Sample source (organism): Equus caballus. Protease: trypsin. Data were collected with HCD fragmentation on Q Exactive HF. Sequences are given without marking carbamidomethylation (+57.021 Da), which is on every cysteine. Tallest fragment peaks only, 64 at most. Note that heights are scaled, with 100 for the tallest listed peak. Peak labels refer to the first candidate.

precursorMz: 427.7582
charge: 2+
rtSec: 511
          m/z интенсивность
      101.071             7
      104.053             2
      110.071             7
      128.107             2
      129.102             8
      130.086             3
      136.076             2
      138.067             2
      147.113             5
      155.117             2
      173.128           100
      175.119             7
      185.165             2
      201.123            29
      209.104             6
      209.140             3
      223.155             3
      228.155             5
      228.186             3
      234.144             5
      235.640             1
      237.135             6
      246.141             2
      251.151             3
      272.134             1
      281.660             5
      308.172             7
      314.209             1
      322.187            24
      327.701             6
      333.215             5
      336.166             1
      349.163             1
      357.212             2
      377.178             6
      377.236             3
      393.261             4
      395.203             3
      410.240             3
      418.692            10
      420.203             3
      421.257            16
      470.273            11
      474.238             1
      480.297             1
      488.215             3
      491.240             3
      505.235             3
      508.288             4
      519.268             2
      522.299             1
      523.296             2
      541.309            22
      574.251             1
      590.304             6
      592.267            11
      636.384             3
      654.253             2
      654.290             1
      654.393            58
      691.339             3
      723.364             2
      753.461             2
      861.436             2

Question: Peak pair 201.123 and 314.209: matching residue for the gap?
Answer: Peak-to-peak difference 113.086; matches leucine or isoleucine (L/I), residue mass 113.084.

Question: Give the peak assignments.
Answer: 173.128 is a2, 654.393 is y6, 201.123 is b2, 322.187 is int. IAH, 541.309 is y5, 421.257 is int. VIAH, 470.273 is y4, 129.102 is y1-H2O, 110.071 is immonium H, 308.172 is int. AHV, 237.135 is int. HV, 209.104 is int. AH, 327.701 is y6^2, 333.215 is y3, 147.113 is y1, 234.144 is y2, 130.086 is y1-NH3, 636.384 is y6-H2O, 395.203 is int. AHVS, 377.236 is y7^2, 209.140 is int. HV-CO, 753.461 is y7, 523.296 is y5-H2O, 522.299 is b5, 235.640 is y4^2, 314.209 is b3

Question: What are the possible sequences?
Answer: TVIAHVSK (0.99)

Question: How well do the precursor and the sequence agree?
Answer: With a calculated m/z of 427.7584, the error comes to -0.4 ppm.

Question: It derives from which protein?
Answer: Low-density lipoprotein receptor-related protein 2 (LRP2, F6ZGI6), residues 2507 to 2514.

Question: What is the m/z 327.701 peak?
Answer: At m/z 327.701 the ion is y6^2, which denotes the last 6 residues (IAHVSK), charge 2+.

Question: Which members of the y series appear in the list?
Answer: y1, y2, y3, y4, y5, y6 and y7.